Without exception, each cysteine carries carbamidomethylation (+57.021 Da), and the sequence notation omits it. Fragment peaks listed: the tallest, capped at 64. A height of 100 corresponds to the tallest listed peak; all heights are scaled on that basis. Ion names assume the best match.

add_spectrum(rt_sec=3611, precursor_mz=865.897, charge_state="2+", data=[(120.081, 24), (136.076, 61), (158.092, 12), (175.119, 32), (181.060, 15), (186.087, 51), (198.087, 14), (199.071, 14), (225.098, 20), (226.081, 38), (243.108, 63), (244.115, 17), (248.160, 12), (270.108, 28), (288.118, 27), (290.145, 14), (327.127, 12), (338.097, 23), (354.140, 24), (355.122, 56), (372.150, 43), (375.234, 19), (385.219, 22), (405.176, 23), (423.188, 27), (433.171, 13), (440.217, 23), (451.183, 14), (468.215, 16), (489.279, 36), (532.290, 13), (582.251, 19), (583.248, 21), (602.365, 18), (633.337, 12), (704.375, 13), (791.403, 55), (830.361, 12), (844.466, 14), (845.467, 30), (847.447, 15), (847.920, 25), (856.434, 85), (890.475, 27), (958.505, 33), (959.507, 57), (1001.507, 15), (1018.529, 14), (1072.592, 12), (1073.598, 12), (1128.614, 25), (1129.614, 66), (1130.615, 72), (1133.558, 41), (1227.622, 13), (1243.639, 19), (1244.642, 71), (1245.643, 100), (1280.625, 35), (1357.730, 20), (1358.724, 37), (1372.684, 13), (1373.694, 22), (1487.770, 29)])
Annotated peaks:
248.16 y2 +TK
385.22 y3 +H
532.29 y4 +F
633.34 y5 +T
704.38 y6 +A
791.40 y7 +S
890.48 y8 +V
1018.53 y9 +Q
1133.56 y10 +D
1280.63 y11 +F
288.12 b3 +ESA
451.18 b4 +Y
1001.51 y9-NH3
199.07 b2-H2O
270.11 b3-H2O
433.17 b4-H2O
423.19 a4
120.08 immonium F
136.08 immonium Y
Top candidate: ESAYFDQVSATFHTK, probability 90%
Mods: none; Elemental formula: C78H111N19O26; Theoretical neutral mass: 1729.7948 Da; Explained intensity: 25%; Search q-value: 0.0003; Organism: Segatella baroniae

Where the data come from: Biological source: Segatella baroniae B14. The sample: strain: B14; material: cells; medium: M2-B. The protease here was trypsin. The instrument in this experiment was Q Exactive HF; ions were fragmented by HCD.